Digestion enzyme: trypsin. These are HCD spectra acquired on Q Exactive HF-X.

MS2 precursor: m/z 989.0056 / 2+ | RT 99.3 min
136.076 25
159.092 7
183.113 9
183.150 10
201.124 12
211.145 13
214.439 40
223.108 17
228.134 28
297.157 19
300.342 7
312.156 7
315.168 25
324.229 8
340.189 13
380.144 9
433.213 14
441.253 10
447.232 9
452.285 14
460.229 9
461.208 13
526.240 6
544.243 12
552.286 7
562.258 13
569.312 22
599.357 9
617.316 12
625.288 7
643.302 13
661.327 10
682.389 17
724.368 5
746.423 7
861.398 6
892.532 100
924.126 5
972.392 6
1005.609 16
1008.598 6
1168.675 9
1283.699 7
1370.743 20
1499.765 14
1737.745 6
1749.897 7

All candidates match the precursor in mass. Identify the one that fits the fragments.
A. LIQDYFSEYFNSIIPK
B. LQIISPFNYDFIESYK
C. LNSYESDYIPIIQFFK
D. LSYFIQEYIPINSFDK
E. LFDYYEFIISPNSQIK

Answer C: LNSYESDYIPIIQFFK. b and y ions matched in the spectrum: 0 for A, 0 for B, 13 for C, 1 for D and 0 for E.

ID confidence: 0.99
Annotation:
- 892.532: y7
- 228.134: b2
- 136.076: Imm-Y
- 315.168: b3
- 569.312: y4
- 1370.743: y11
- 297.157: b3-H2O
- 682.389: y5
- 1005.609: y8
- 452.285: internal PIIQ
- 1499.765: y12
- 211.145: internal IP
- 461.208: b4-NH3
- 441.253: y3
- 183.150: internal IP-CO
- 1168.675: y9
- 599.357: internal PIIQF
- 380.144: internal SYE
- 324.229: internal IPI
- 1283.699: y10
- 746.423: internal PIIQFF
- 1749.897: y14
- 552.286: y4-NH3
- 972.392: b8